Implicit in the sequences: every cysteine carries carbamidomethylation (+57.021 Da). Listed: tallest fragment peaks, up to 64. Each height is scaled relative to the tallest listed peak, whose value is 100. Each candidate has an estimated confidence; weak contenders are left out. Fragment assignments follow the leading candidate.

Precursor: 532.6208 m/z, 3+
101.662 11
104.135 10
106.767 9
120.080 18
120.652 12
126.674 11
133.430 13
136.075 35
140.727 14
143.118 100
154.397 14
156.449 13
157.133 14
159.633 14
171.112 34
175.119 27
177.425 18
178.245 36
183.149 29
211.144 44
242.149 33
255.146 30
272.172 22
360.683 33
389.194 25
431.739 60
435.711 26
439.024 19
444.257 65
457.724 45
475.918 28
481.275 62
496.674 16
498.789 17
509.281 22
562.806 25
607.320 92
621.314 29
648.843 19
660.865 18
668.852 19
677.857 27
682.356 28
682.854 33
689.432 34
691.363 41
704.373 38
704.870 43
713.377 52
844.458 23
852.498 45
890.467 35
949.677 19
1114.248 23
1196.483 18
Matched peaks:
- 175.119: y1 +R
- 272.172: y2 +P
- 444.257: y4 +TA
- 607.320: y5 +Y
- 621.314: y11^2
- 677.857: y12^2 +I
- 713.377: y13^2 +A
- 475.918: y13^3
- 171.112: b2 +AV
- 242.149: b3 +A
- 890.467: b9
- 255.146: y2-17
- 668.852: y12-18^2
- 704.373: y13-18^2
- 143.118: a2
- 136.075: imm Y
- 704.870: y13-18^2 iso1
Top hit: AVAIVLDGLVYTAPR + a calcium ion in place of two protons (+37.947 Da) (site open) (0.90)
Species: Prevotella intermedia | Observed mass: 1594.841 Da

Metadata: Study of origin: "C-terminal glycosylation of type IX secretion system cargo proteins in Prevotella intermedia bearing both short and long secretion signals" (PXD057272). Taxon: Prevotella intermedia ATCC 25611 = DSM 20706. Enzyme: trypsin. The instrument in this experiment was Orbitrap Fusion Lumos.